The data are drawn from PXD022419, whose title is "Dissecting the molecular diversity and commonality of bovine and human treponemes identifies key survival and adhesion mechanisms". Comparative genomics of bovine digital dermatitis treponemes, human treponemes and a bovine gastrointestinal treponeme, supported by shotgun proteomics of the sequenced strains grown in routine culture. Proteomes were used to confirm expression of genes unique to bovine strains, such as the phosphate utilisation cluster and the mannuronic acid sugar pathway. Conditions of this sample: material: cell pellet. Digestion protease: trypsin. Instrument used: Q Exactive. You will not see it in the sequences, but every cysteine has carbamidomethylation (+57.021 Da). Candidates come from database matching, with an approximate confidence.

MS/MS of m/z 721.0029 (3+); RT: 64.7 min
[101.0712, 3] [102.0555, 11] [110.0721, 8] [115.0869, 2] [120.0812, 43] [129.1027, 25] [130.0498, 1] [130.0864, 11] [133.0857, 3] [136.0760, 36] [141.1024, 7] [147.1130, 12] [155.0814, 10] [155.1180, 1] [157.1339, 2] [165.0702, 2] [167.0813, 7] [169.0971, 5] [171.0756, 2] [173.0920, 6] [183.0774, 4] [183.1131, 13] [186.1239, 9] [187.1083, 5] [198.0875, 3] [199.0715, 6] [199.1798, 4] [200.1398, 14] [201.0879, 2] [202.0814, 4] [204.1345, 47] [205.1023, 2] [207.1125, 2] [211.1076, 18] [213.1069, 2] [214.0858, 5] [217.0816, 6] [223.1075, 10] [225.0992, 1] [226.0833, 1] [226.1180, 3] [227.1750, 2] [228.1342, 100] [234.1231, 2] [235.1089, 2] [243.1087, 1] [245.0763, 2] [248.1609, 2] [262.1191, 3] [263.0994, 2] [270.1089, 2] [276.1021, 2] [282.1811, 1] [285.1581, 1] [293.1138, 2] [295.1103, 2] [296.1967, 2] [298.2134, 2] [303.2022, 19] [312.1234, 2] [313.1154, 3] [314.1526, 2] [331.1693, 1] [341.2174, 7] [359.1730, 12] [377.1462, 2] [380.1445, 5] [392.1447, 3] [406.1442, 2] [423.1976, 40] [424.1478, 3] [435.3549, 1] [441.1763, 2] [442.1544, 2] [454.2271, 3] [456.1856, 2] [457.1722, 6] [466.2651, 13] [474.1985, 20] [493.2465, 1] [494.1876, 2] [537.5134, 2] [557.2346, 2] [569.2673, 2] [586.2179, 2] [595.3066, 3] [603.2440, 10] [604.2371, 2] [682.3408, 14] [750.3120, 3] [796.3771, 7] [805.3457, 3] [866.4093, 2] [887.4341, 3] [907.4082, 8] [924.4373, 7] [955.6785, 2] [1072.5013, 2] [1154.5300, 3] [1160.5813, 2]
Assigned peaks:
b2 228.1342
y2 204.1345
Imm-F 120.0812
Imm-Y 136.0760
y1-H2O 129.1027
internal-PNFD 474.1985
y3 303.2022
b2-NH3 211.1076
a2 200.1398
y6 682.3408
y4 466.2651
y1 147.1130
internal-PNF 359.1730
Imm-E 102.0555
y1-NH3 130.0864
internal-PNFDE 603.2440
y2-H2O 186.1239
y8-NH3 907.4082
b3 341.2174
y8 924.4373
y7 796.3771
internal-SE-H2O 199.0715
internal-SE 217.0816
internal-SEY 380.1445
y2-NH3 187.1083
internal-NS 202.0814
Imm-Q 101.0712
y5 595.3066
internal-FDE 392.1447
internal-PNFDEF 750.3120
internal-NF 262.1191
y13^2 805.3457
internal-M[Oxidation]Q 276.1021
internal-NF-CO 234.1231
b9-H2O 1072.5013
internal-EY 293.1138
internal-FM[Oxidation] 295.1103
internal-NSEY 494.1876
internal-NFD 377.1462
internal-DE 245.0763
internal-QN 243.1087
Suggested sequence: INIPNFDEFM[Oxidation]QNSEYVGK
P(correct): 0.99
PTMs: oxidation on M10 | Error: +1.6 ppm | Order not shown by the fragments: I1-N2, P4-N5, F6-M10